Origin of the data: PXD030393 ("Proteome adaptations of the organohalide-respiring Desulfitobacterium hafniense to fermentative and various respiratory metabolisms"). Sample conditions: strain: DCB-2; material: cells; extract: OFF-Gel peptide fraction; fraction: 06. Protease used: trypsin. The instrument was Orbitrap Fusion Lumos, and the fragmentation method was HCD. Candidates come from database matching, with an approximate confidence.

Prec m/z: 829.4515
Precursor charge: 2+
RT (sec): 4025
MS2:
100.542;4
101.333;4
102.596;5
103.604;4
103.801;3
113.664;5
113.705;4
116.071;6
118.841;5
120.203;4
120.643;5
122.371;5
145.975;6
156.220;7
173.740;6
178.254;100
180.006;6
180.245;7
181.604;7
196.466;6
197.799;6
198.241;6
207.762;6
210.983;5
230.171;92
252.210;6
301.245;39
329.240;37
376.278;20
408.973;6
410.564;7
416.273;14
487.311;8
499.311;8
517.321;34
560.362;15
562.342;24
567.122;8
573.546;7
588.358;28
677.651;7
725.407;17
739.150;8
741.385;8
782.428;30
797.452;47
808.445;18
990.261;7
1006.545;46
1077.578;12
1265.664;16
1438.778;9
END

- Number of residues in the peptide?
  Its length is 11 residues.

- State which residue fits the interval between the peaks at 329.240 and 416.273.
  The gap amounts to 87.033; the matching residue is serine (S) at residue mass 87.032.

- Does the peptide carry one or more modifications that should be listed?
  Yes. The peptide carries the following: a TMT 6/10/11-plex tag on the N-terminus, oxidation on M7 and a TMT 6/10/11-plex tag on K11.

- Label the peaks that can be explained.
  m/z 376.278: y1
m/z 562.342: y3
m/z 725.407: y4
m/z 329.240: b1
m/z 416.273: b2
m/z 517.321: b3
m/z 588.358: b4
m/z 487.311: y2-H2O
m/z 808.445: y5-CH4SO
m/z 1006.545: y7-CH4SO
m/z 1077.578: y8-CH4SO
m/z 1265.664: y10-CH4SO
m/z 499.311: b3-H2O
m/z 301.245: a1
m/z 560.362: a4
m/z 797.452: precursor-CH4SO 2+
m/z 230.171: cleaved tag

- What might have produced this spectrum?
  (+229.16)-VSTAPTM(+15.99)YGEK(+229.16) (confidence 99%)